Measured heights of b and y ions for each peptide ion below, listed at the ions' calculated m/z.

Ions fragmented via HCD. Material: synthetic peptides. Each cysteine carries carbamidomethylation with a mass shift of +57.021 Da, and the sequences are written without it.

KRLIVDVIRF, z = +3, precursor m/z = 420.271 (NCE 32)
649.367|1000 y5
435.271|450 y3
534.340|450 y4
511.371|250 b4
748.435|220 y6
725.467|150 b6
166.086|100 y1
322.187|90 y2
398.287|80 b3
256.189|70 b4^2+
363.237|70 b6^2+
285.203|50 b2
610.440|50 b5
565.856|40 y9^2+
199.647|30 b3^2+
305.724|20 b5^2+
267.674|10 y4^2+

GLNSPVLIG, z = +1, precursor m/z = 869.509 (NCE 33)
681.393|1000 b7
372.188|855 b4
498.329|814 y5
568.309|670 b6
285.156|412 b3
794.477|392 b8
469.241|320 b5
171.113|258 b2
302.207|206 y3
585.361|113 y6
189.123|52 y2

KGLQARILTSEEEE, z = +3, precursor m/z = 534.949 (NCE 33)
148.060|1000 y1
663.872|567 b12^2+
599.351|505 b11^2+
534.830|361 b10^2+
728.394|186 b13^2+
491.314|175 b9^2+
440.790|113 b8^2+
277.103|62 y2
299.208|52 b3
186.124|41 b2
327.706|41 b6^2+
880.573|41 b8
1197.695|31 b11
384.248|21 b7^2+
654.405|21 b6
767.489|21 b7
981.620|21 b9
1326.738|21 b12

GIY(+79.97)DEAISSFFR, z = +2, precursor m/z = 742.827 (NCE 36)
643.320|1000 y5
827.441|690 y7
756.404|530 y6
1071.510|450 y9
1314.540|440 y10
956.484|390 y8
414.142|290 b3
171.113|260 b2
175.119|230 y1
556.288|180 y4
529.169|170 b4
322.187|90 y2
469.256|70 y3

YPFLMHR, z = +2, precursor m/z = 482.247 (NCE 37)
703.371|1000 y5
556.302|770 y4
175.119|390 y1
443.218|390 y3
800.424|280 y6
400.715|190 y6^2+
312.178|130 y2
261.123|100 b2
352.189|40 y5^2+
408.192|30 b3
278.655|20 y4^2+
521.276|20 b4

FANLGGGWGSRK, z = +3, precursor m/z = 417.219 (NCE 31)
804.411|1000 y8
447.267|730 y4
402.709|670 y8^2+
459.251|430 y9^2+
219.113|400 b2
747.390|290 y7
516.273|260 y10^2+
551.791|250 y11^2+
374.198|210 y7^2+
333.156|200 b3
633.347|150 y5
690.368|150 y6
345.688|130 y6^2+
917.495|90 y9
317.177|80 y5^2+
390.246|80 y3
147.113|40 y1
224.137|30 y4^2+
303.214|20 y2
446.240|20 b4

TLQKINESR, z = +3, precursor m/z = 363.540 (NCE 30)
618.321|1000 y5
505.237|760 y4
262.151|500 y2
746.416|300 y6
373.711|200 y6^2+
391.194|180 y3
175.119|120 y1
215.139|100 b2
494.283|60 y8^2+
437.741|50 y7^2+
874.474|20 y7

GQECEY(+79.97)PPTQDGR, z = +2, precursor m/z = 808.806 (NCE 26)
770.379|1000 y7
847.233|230 b6
1013.409|140 y8
651.745|130 y10^2+
1142.451|120 y9
186.087|100 b2
1302.482|90 y10
315.130|80 b3
232.140|40 y2
475.161|40 b4
475.226|40 y4
716.266|40 y11^2+
175.119|30 y1
347.167|30 y3
673.326|30 y6

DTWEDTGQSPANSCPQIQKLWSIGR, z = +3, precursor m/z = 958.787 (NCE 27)
927.986|1000 y16^2+
971.502|867 y17^2+
1064.042|400 y19^2+
1114.566|400 y20^2+
1172.079|400 y21^2+
1236.600|333 y22^2+
1325.769|267 y11
432.257|200 y4
743.403|200 y12^2+
175.119|133 y1
532.204|133 b4
618.336|133 y5
748.278|133 b6
843.941|133 y14^2+
217.082|67 b2
232.140|67 y2
647.231|67 b5
663.388|67 y11^2+
786.919|67 y13^2+
987.573|67 y8
1035.531|67 y18^2+

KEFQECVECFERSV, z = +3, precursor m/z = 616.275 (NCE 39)
797.361|1000 y6
637.330|800 y5
926.404|580 y7
490.262|530 y4
361.219|450 y3
662.314|270 b5
822.345|260 b6
533.272|220 b4
405.213|150 b3
258.145|130 b2
205.118|110 y2
118.086|100 y1
1025.472|100 y8
331.661|80 b5^2+
921.413|80 b7
593.255|70 y9^2+
399.184|40 y6^2+
795.340|30 y12^2+
1050.456|30 b8
267.140|20 b4^2+
319.169|20 y5^2+
1185.503|10 y9

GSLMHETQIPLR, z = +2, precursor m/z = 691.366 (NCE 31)
856.489|1000 y7
993.548|930 y8
497.277|910 y8^2+
727.446|720 y6
385.256|620 y3
258.145|420 b3
175.119|390 y1
526.244|300 b5
562.798|280 y9^2+
655.287|280 b6
997.477|250 b9
1124.588|250 y9
619.340|190 y10^2+
884.393|160 b8
626.398|150 y5
498.340|140 y4
756.334|90 b7
1207.614|80 b11

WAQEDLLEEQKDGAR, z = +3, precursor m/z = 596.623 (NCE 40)
303.178|1000 y3
932.443|540 y8
418.204|410 y4
803.401|400 y7
175.119|320 y1
1045.527|300 y9
674.358|270 y6
546.299|240 y5
1158.611|110 y10
523.267|100 y9^2+
1273.638|90 y11
466.725|70 y8^2+
258.124|50 b2
579.809|50 y10^2+
1402.681|50 y12
246.156|20 y2
273.653|20 y5^2+
637.323|20 y11^2+
402.204|10 y7^2+